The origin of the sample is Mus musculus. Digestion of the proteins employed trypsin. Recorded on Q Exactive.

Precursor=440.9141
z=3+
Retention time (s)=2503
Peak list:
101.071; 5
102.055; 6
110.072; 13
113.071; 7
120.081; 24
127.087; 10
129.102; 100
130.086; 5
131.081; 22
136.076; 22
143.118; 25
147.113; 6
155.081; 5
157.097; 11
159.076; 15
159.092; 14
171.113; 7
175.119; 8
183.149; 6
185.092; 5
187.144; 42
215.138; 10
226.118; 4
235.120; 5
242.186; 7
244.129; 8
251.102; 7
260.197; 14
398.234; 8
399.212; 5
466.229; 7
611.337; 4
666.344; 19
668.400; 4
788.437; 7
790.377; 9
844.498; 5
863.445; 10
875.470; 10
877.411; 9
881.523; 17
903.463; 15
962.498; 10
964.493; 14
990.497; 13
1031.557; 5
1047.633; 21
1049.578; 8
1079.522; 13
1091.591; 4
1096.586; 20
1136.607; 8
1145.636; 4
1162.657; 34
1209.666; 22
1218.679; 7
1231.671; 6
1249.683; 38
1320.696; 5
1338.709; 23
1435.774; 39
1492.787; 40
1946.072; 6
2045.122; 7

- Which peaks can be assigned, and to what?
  [(260.197, "y2"), (187.144, "y3++"), (1047.633, "y8"), (1162.657, "y9"), (1249.683, "y10"), (159.076, "b2"), (242.186, "y2-H2O"), (1145.636, "y9-NH3"), (1231.671, "y10-H2O"), (131.081, "a2"), (101.071, "imm(Q)"), (136.076, "imm(Y)")]

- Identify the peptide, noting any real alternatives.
  ASDYQRLNLKL - 95%

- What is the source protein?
  Trans-Golgi network integral membrane protein 1 (Tgoln1, Q62313), residues 343 to 353; number of other genes with the same peptide: 1.

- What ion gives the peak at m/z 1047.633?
  At m/z 1047.633 the ion is y8, which denotes the last 8 residues (YQRLNLKL), charge 1+.

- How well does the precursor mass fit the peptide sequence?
  Using the theoretical m/z of 440.9139, one obtains an error of +0.5 ppm.